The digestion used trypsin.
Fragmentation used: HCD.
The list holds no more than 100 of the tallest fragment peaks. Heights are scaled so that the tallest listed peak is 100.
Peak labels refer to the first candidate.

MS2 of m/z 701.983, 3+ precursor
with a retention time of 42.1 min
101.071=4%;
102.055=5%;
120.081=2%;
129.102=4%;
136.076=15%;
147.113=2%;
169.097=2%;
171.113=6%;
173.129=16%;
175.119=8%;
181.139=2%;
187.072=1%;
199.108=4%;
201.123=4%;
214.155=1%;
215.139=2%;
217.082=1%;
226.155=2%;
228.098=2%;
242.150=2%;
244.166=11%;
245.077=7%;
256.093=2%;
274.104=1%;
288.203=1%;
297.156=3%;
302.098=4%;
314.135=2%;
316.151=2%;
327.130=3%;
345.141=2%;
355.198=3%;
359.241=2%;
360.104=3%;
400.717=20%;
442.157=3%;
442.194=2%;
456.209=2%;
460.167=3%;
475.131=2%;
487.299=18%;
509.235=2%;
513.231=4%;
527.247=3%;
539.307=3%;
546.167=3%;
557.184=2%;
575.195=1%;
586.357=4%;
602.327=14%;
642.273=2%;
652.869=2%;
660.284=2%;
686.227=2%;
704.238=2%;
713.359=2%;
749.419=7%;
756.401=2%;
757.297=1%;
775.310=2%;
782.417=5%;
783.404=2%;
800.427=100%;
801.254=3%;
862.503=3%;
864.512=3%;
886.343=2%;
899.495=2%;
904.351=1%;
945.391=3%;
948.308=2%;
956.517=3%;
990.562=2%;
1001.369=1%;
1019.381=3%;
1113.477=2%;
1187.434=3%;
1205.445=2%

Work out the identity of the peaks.
175.119 is y1 +R, 288.203 is y2 +I, 359.241 is y3 +A, 487.299 is y4 +Q, 602.327 is y5 +D, 800.427 is y7 +PT, 400.717 is y7(2+), 899.495 is y8 +V, 956.517 is y9 +G, 201.123 is b2 +SI, 316.151 is b3 +D, 660.284 is b7, 775.310 is b8 +D, 904.351 is b9 +E, 1019.381 is b10 +D, 1205.445 is b12 +EG, 782.417 is y7-18, 783.404 is y7-17, 456.209 is b5-18, 527.247 is b6-18, 642.273 is b7-18, 757.297 is b8-18, 886.343 is b9-18, 1001.369 is b10-18, 1187.434 is b12-18, 173.129 is a2, 171.113 is internal PT-28, 187.072 is internal AD, 199.108 is internal PT, 217.082 is internal TD, 245.077 is internal DE, 256.093 is internal DGT-18, 274.104 is internal DGT, 302.098 is internal ADD, 314.135 is internal PTD, 327.130 is internal TDQ-18, 345.141 is internal TDQ, 355.198 is internal GVPT, 360.104 is internal DDE, 442.194 is internal PTDQ, 475.131 is internal DDED, 513.231 is internal PTDQA, 101.071 is imm Q, 102.055 is imm E

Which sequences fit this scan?
- SIDGTADDEDEGVPTDQAIR	0.99

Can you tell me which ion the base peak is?
The ion observed at m/z 800.427 is y7. It represents the last 7 residues (PTDQAIR), charge 1+.